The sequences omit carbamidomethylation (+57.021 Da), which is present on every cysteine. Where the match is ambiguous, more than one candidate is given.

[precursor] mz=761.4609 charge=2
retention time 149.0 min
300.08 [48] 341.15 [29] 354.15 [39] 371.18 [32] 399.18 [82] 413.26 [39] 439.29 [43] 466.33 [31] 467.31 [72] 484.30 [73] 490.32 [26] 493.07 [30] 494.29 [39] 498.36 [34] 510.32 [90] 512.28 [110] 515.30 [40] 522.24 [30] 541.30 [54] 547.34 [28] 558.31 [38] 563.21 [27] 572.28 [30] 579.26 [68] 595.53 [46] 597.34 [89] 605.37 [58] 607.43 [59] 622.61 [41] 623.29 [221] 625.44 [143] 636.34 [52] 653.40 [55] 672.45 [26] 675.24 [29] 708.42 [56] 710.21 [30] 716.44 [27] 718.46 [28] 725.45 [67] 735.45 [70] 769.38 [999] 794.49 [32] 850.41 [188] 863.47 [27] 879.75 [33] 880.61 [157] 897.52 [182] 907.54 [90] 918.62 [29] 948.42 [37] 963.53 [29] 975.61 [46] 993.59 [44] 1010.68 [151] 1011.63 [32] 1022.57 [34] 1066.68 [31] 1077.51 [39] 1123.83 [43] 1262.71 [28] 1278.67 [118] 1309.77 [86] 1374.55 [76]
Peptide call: IVGELLQPGGLNALK
Confidence: 0.99
Formula: C69H120N18O20 | Bonds covered: 10 of 14 | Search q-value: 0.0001 | Measured neutral mass: 1520.907 Da | Order taken from the database: I1-V2, G3-E4, N12-A13, L14-K15
Annotation: 371.18 a4; 399.18 b4; 484.30 a5; 494.29 b5-H2O; 512.28 b5; 541.30 y5-NH3; 558.31 y5; 597.34 y6-H2O or a6; 607.43 b6-H2O; 625.44 b6; 672.45 y7; 725.45 a7; 735.45 b7-H2O; 769.38 y8; 850.41 b8; 897.52 y9; 907.54 b9; 993.59 y10-NH3; 1010.68 y10; 1011.63 y10 isotope; 1077.51 b11; 1123.83 y11; 1262.71 b13; 1309.77 y13

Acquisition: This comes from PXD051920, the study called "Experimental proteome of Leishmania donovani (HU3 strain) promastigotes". Source organism: Leishmania donovani. Deep proteome profiling of Leishmania donovani HU3 promastigotes used for proteogenomic re-annotation of the genome, including new protein-coding genes, N-terminal extensions and post-translational modifications. A single cultured sample was digested by different procedures (S-Trap or in-gel, trypsin or chymotrypsin) and analysed by LC-MS/MS; there are no experimental groups. Sample conditions: strain: HU3; material: promastigote cells; time: mid-logarithmic growth phase; medium: RPMI with 10% fetal bovine serum and hemin. The proteins were cleaved with trypsin. The instrument used was LTQ Orbitrap Velos. The fragment scans are low resolution (about ±0.5 m/z).